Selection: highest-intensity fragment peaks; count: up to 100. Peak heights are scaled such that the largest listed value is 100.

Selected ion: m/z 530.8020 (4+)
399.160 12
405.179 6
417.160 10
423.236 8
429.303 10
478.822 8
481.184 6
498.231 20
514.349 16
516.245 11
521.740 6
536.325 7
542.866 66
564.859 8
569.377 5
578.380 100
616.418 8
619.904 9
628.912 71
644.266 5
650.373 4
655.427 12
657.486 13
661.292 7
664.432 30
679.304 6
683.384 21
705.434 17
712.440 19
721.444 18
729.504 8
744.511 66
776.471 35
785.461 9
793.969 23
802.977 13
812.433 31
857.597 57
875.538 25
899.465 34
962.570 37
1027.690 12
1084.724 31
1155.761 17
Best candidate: SNNTVYNATAGGIISKILRK
Assignment confidence: 99%
Alternatives: none found
PTMs: none | Formula: C92H158N28O29 | Monoisotopic mass: 2119.1750 Da | Matched intensity: 69% | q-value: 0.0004 | Measured neutral mass: 2119.179 Da
Peak annotations: 399.160 -> b(4)-18 | 429.303 -> y(7)^2+ | 498.231 -> b(5)-18 | 514.349 -> y(9)^2+ | 516.245 -> b(5) | 542.866 -> y(10)^2+ | 569.377 -> y(11)-18^2+ | 578.380 -> y(11)^2+ | 619.904 -> y(12)-18^2+ | 628.912 -> y(12)^2+ | 655.427 -> y(13)-18^2+ | 657.486 -> y(5) | 661.292 -> b(6)-18 | 664.432 -> y(13)^2+ | 679.304 -> b(6) | 712.440 -> y(14)-18^2+ | 721.444 -> y(14)^2+ | 744.511 -> y(6) | 793.969 -> y(15)-18^2+ | 802.977 -> y(15)^2+ | 857.597 -> y(7) | 1027.690 -> y(9) | 1084.724 -> y(10) | 1155.761 -> y(11)
Apparently also in the isolation window: YSEFLTFR (2+, m/z 531.77): 423.236 -> y(3) | 536.325 -> y(4) | 812.433 -> y(6) | 899.465 -> y(7)

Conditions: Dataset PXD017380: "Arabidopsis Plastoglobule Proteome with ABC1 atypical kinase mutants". In terms of species, the sample is from Arabidopsis thaliana. Sample conditions: strain: Col-0; time: 2.5 weeks growth; medium: soil, 16 hour photoperiod. Proteolysis: trypsin. The data come from Q Exactive.